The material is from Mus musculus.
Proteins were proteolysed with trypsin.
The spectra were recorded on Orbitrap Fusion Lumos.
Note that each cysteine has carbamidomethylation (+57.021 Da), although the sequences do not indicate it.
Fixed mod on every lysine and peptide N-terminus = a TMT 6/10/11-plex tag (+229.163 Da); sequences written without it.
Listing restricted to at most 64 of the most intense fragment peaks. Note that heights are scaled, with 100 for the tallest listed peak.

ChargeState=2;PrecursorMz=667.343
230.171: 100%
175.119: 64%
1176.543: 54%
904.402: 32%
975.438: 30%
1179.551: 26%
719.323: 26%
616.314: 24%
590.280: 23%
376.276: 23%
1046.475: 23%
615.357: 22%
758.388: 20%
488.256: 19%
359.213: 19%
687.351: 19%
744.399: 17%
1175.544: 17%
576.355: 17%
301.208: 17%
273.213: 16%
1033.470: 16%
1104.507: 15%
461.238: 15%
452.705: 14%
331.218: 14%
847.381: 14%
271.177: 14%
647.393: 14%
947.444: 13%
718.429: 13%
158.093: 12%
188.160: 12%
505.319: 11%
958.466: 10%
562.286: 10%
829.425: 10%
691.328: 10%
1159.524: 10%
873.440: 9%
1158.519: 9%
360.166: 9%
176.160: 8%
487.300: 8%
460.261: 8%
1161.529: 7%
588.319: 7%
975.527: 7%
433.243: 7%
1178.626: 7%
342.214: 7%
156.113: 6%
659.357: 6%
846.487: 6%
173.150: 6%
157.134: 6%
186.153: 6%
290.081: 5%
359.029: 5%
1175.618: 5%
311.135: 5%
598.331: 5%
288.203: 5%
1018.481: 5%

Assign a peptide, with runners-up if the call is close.
ACEEQGAALR
Confidence: 99%
Not ruled out: none close

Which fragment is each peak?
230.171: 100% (cleaved tag)
175.119: 64% (y1)
1176.543: 54% (n/a)
904.402: 32% (b6)
975.438: 30% (b7)
1179.551: 26% (n/a)
719.323: 26% (b4)
616.314: 24% (n/a)
590.280: 23% (b3)
376.276: 23% (n/a)
1046.475: 23% (b8)
615.357: 22% (y6)
758.388: 20% (n/a)
488.256: 19% (n/a)
359.213: 19% (n/a)
687.351: 19% (n/a)
744.399: 17% (y7)
1175.544: 17% (n/a)
576.355: 17% (n/a)
301.208: 17% (b1)
273.213: 16% (a1)
1033.470: 16% (y9)
1104.507: 15% (n/a)
461.238: 15% (b2)
452.705: 14% (n/a)
331.218: 14% (n/a)
847.381: 14% (b5)
271.177: 14% (y2-NH3)
647.393: 14% (n/a)
947.444: 13% (a7)
718.429: 13% (n/a)
158.093: 12% (y1-NH3)
188.160: 12% (n/a)
505.319: 11% (n/a)
958.466: 10% (n/a)
562.286: 10% (a3)
829.425: 10% (n/a)
691.328: 10% (a4)
1159.524: 10% (n/a)
873.440: 9% (y8)
1158.519: 9% (n/a)
360.166: 9% (n/a)
176.160: 8% (n/a)
487.300: 8% (y5)
460.261: 8% (n/a)
1161.529: 7% (n/a)
588.319: 7% (n/a)
975.527: 7% (n/a)
433.243: 7% (a2)
1178.626: 7% (n/a)
342.214: 7% (y3-NH3)
156.113: 6% (n/a)
659.357: 6% (n/a)
846.487: 6% (n/a)
173.150: 6% (n/a)
157.134: 6% (n/a)
186.153: 6% (n/a)
290.081: 5% (n/a)
359.029: 5% (n/a)
1175.618: 5% (n/a)
311.135: 5% (n/a)
598.331: 5% (y6-NH3)
288.203: 5% (y2)
1018.481: 5% (a8)
Probable second peptide in the scan: EEQAAAEK/2 at m/z 667.37, with y1 376.276, b2 488.256, y2 505.319, y3 576.355, b3 616.314, y4 647.393, b4 687.351, y5 718.429, b5 758.388, b6 829.425, y6 846.487, b7 958.466, y7 975.527